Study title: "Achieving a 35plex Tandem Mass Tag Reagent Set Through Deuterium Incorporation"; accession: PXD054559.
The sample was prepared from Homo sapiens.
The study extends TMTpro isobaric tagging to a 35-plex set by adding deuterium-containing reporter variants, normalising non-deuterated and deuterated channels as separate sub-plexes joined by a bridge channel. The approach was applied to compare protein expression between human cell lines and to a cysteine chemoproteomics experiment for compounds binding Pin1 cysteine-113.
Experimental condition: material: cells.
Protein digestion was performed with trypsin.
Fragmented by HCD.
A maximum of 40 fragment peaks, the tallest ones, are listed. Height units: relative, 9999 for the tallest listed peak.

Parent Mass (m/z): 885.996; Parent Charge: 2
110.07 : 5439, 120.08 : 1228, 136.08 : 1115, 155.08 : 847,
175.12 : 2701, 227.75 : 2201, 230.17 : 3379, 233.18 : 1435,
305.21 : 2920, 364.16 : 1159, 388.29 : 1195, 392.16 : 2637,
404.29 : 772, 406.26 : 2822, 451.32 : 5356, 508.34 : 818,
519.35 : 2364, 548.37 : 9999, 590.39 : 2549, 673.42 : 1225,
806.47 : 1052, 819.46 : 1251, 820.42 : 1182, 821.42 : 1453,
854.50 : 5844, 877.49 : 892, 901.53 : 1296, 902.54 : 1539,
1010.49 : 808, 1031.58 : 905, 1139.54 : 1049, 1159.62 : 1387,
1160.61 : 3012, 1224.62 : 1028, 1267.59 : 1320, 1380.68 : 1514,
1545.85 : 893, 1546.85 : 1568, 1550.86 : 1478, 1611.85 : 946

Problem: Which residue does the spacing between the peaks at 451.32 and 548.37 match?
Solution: The gap is 97.05, which matches proline (P), residue mass 97.05.

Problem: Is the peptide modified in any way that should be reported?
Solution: Yes, specifically a TMTpro tag on the N-terminus, oxidation on M4 and a TMTpro tag on K10.

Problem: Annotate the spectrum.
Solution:
451.32  y1
548.37  y2
806.47  y4
406.26  b1
519.35  b2
590.39  b3
673.42  b4-CH4SO
901.53  b6-CH4SO
1159.62  b8-CH4SO
877.49  prec-NH3++
305.21  tag ion

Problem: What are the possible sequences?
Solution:
  [TMTpro]-TLAM[Oxidation]LDEEPK[TMTpro], 99%

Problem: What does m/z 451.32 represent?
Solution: You are looking at y1 at m/z 451.32, which corresponds to the last residue (K), charge 1+.

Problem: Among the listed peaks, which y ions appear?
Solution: y1, y2 and y4.

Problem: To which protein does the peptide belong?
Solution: Replication factor C subunit 1 (RFC1, P35251), residues 228 to 237.